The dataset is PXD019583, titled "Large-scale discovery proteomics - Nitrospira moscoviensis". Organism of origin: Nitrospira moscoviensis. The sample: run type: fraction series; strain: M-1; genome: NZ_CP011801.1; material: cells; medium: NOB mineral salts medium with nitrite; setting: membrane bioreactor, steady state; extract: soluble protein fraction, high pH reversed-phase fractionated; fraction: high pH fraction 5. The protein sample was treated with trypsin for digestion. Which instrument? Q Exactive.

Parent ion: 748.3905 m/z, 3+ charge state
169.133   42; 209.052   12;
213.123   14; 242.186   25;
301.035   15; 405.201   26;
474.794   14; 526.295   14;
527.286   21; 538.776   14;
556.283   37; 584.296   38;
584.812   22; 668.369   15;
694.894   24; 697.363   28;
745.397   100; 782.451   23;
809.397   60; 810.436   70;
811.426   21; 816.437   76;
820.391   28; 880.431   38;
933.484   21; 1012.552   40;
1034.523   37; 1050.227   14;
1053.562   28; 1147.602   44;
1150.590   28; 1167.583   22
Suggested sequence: SNRPELIKDNPVAPQM(ox)YVR
Confidence: 0.90
Elemental formula: C97H159N29O30S; Error: -1.4 ppm; Intensity explained: 55%; Order not fixed by the main ion series: S1-L6, K8-D9, P11-V12, P14-R19
Peak assignments:
169.133   42 unassigned; 209.052   12 unassigned;
213.123   14 unassigned; 242.186   25 unassigned;
301.035   15 unassigned; 405.201   26 y6++;
474.794   14 unassigned; 526.295   14 unassigned;
527.286   21 b9++; 538.776   14 y9++;
556.283   37 unassigned; 584.296   38 unassigned;
584.812   22 unassigned; 668.369   15 unassigned;
694.894   24 unassigned; 697.363   28 b6;
745.397   100 y6-CH4SO; 782.451   23 a7;
809.397   60 y6; 810.436   70 b7;
811.426   21 unassigned; 816.437   76 y7-CH4SO;
820.391   28 unassigned; 880.431   38 y7;
933.484   21 unassigned; 1012.552   40 y17-H2O++;
1034.523   37 unassigned; 1050.227   14 unassigned;
1053.562   28 b9; 1147.602   44 unassigned;
1150.590   28 b10-NH3; 1167.583   22 unassigned